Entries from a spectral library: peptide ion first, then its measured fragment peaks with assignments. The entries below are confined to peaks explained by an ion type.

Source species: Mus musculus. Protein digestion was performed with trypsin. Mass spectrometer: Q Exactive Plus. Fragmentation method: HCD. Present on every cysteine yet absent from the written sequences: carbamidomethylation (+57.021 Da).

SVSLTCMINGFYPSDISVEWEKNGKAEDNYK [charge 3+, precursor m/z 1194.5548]
256.1293,34 (b3-H2O+)
262.0850,22 (int TC)
274.1394,48 (b3+)
284.1585,14 (int SLT-H2O)
300.1201,26 (int PSD)
302.1701,22 (int SLT)
319.1416,22 (int NGF)
369.2096,21 (b4-H2O+)
405.1642,14 (int CMI)
413.2050,14 (int PSDI)
424.2185,34 (y3+)
470.2647,24 (b5-H2O+)
488.2702,12 (b5+)
539.2490,21 (y4+)
630.2947,20 (b6-H2O+)
668.2888,21 (y5+)
739.3311,33 (y6+)
761.3345,14 (b7-H2O+)
924.4564,20 (y8+)
955.4826,15 (y16++)
1038.4756,21 (y9+)
1096.0215,12 (y19-H2O++)
1105.0266,100 (y19++)
1166.5607,22 (y10+)
1178.0444,20 (y20-NH3++)
1186.5554,40 (y20++)
1288.5917,29 (y22++)
1295.6180,15 (y11+)
1337.1050,22 (y23-NH3++)
1345.6237,37 (y23++)
1481.6945,33 (y12+)
1598.2231,23 (y27++)
1610.7544,25 (y13+)
1909.9037,28 (y16+)
2209.0300,27 (y19+)
Conf.: high, 99%

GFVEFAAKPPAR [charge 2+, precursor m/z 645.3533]
112.0874,9 (imm. R-NH3)
120.0808,38 (imm. F)
158.0920,7 (y1-NH3+)
175.1187,23 (y1+)
177.1021,46 (a2+)
200.1395,11 (int AK)
201.1230,22 (int VE-CO)
205.0970,50 (b2+)
229.1186,10 (int VE)
304.1650,27 (b3+)
330.1451,7 (int EFA-H2O)
348.1579,6 (int EFA)
423.2343,16 (y4-NH3+)
429.2532,18 (y8++)
433.2090,14 (b4+)
440.2608,100 (y4+)
493.7729,7 (y9++)
543.3071,8 (y10++)
568.3566,24 (y5+)
639.3899,47 (y6+)
710.4310,55 (y7+)
857.5000,44 (y8+)
986.5420,35 (y9+)
Conf.: high, 99%

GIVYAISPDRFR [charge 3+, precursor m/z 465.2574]
112.0871,4 (imm. R-NH3)
120.0808,17 (imm. F)
136.0756,52 (imm. Y)
143.1178,100 (a2+)
157.1335,18 (int AI-CO)
171.1125,41 (b2+)
175.1185,22 (y1+)
185.1280,8 (int AI)
201.1233,8 (int IS)
207.1121,14 (int YA-CO)
235.1065,16 (int YA)
235.1434,22 (int VY-CO)
239.6476,17 (y3++)
263.1380,14 (int VY)
270.1815,5 (b3+)
300.1197,4 (int SPD)
322.1879,7 (y2+)
334.1759,9 (int VYA)
337.1757,3 (y5-NH3++)
345.6876,6 (y5++)
389.2033,15 (y6++)
445.7465,17 (y7++)
478.2888,9 (y3+)
481.2643,52 (y8++)
554.2859,3 (y9-NH3++)
562.7960,71 (y9++)
612.3306,35 (y10++)
673.3408,16 (y5-NH3+)
690.3644,3 (y5+)
759.3912,4 (y6-H2O+)
760.3774,15 (y6-NH3+)
777.3942,5 (y6+)
873.4578,6 (y7-NH3+)
Conf.: high, 99%

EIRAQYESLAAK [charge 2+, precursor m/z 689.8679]
101.0710,24 (imm. Q)
102.0554,8 (a1+)
129.1021,100 (y1-H2O+)
130.0862,48 (y1-NH3+)
136.0754,11 (imm. Y)
147.1126,93 (y1+)
200.1391,23 (y2-H2O+)
201.1231,58 (y2-NH3+)
218.1496,91 (y2+)
289.1862,24 (y3+)
480.2305,10 (b8-H2O++)
489.2362,11 (b8++)
489.3029,10 (y5+)
536.7723,8 (b9-H2O++)
625.3475,32 (y11++)
680.8659,21 (prec-H2O++)
761.3940,11 (b6+)
890.4380,14 (b7+)
977.4693,47 (b8+)
1062.5514,16 (a9+)
1090.5439,24 (b9+)
1161.5890,43 (b10+)
Conf.: high, 99%

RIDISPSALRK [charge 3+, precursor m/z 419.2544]
112.0872,11 (imm. R-NH3)
127.0864,7 (b2-NH3++)
129.1022,68 (y1-H2O+)
130.0860,14 (y1-NH3+)
131.0813,8 (int SA-CO)
141.0655,7 (int SA-H2O)
147.1125,14 (y1+)
157.0970,9 (int SP-CO)
159.0766,7 (int SA)
183.1136,7 (int IS-H2O)
185.0912,8 (int SP)
201.1236,8 (int IS)
336.2141,40 (y6++)
385.2185,100 (b3+)
416.2968,10 (y3+)
487.3358,26 (y4+)
498.3026,58 (b4+)
556.3593,7 (y5-H2O+)
557.3362,15 (y5-NH3+)
567.3262,25 (b5-H2O+)
574.3680,54 (y5+)
585.3358,44 (b5+)
653.4114,7 (y6-H2O+)
654.3960,8 (y6-NH3+)
671.4224,53 (y6+)
Conf.: high, 99%

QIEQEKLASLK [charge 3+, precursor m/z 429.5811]
101.0713,13 (a1+)
102.0553,25 (imm. E)
129.1022,100 (y1-H2O+)
130.0861,30 (y1-NH3+)
147.1126,45 (y1+)
214.1540,6 (a2+)
224.1398,6 (b2-H2O+)
225.1236,6 (b2-NH3+)
260.1954,11 (y2+)
347.2292,11 (y3+)
418.2628,13 (y4+)
423.5722,9 (prec-H2O+++)
449.7702,8 (y8-H2O++)
450.2682,9 (y8-NH3++)
514.2909,15 (y9-H2O++)
531.3489,14 (y5+)
610.2891,6 (b5-H2O+)
788.4815,6 (y7+)
Conf.: high, 99%